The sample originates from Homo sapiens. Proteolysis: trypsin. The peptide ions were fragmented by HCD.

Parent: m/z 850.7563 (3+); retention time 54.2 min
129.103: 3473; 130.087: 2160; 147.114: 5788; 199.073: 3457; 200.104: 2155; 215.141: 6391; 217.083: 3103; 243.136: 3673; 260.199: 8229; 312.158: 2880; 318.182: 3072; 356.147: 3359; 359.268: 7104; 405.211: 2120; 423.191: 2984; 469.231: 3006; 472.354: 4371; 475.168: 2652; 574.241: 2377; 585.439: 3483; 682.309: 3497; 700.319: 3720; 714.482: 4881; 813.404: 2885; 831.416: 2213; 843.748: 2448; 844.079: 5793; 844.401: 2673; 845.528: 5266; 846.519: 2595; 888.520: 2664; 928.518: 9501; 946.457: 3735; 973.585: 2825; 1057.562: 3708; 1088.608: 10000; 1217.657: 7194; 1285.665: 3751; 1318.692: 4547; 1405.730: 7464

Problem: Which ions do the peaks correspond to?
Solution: 147.114: y1, 260.199: y2, 359.268: y3, 472.354: y4, 585.439: y5, 714.482: y6, 845.528: y7, 973.585: y8, 1088.608: y9, 1217.657: y10, 1318.692: y11, 1405.730: y12, 243.136: b2, 831.416: b8, 129.103: y1-18, 130.087: y1-17, 312.158: b3-18, 700.319: b7-18, 813.404: b8-18, 215.141: a2, 199.073: int. SE-18, 200.104: int. AQ, 217.083: int. SE

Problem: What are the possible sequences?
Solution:
1. ELSESTALDAQSTEDQMELLVIK (prob. 99%)

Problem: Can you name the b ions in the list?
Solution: b2 and b8.

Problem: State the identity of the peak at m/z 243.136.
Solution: Peak m/z 243.136 -> b2: the first 2 residues (EL), charge 1+.

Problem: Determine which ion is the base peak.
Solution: m/z 1088.608 is due to y9, that is, the last 9 residues (DQMELLVIK), charge 1+.

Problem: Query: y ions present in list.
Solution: y1, y2, y3, y4, y5, y6, y7, y8, y9, y10, y11 and y12.